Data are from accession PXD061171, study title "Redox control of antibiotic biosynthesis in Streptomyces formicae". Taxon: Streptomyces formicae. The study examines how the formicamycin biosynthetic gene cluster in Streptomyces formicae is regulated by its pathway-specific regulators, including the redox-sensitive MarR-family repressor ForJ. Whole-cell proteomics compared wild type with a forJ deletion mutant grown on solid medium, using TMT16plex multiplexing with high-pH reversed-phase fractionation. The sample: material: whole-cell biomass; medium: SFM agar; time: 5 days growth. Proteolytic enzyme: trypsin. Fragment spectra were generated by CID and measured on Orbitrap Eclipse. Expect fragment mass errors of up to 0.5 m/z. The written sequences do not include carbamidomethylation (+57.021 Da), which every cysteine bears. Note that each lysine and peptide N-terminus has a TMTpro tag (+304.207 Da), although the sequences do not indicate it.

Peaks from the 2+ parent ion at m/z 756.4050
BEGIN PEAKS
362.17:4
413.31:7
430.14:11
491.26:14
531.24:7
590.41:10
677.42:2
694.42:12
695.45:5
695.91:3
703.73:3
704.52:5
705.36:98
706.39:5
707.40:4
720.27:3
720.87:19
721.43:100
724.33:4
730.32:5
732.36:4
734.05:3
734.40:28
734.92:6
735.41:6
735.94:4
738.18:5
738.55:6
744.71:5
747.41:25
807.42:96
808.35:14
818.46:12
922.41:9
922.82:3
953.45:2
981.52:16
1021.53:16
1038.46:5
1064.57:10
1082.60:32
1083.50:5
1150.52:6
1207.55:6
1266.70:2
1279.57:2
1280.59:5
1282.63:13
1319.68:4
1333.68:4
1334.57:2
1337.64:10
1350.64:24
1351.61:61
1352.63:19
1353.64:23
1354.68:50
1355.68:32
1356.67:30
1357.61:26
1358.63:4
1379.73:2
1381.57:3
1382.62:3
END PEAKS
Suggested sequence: GEVDIYTPSAR (very strong)
PTMs: only the fixed ones; Precursor mass error: +0.2 ppm; Backbone bonds with an ion: 9 of 10; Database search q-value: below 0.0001; Protein match: Phenazine biosynthesis protein PhzF like (KY5_0212, A0A291Q0I2); Neutral mass: 1510.795 Da
Labelled peaks:
362.17 b1
413.31 y4-NH3
430.14 y4
491.26 b2
531.24 y5
590.41 b3
677.42 a4
694.42 y6
695.45 y6 13C
705.36 b4
706.39 b4 13C
747.41 precursor-H2O++
807.42 y7
808.35 y7 13C
818.46 b5
922.41 y8
981.52 b6
1021.53 y9
1064.57 b7-H2O
1082.60 b7
1083.50 b7 13C
1150.52 y10
1266.70 b9
1319.68 b10-H2O
1337.64 b10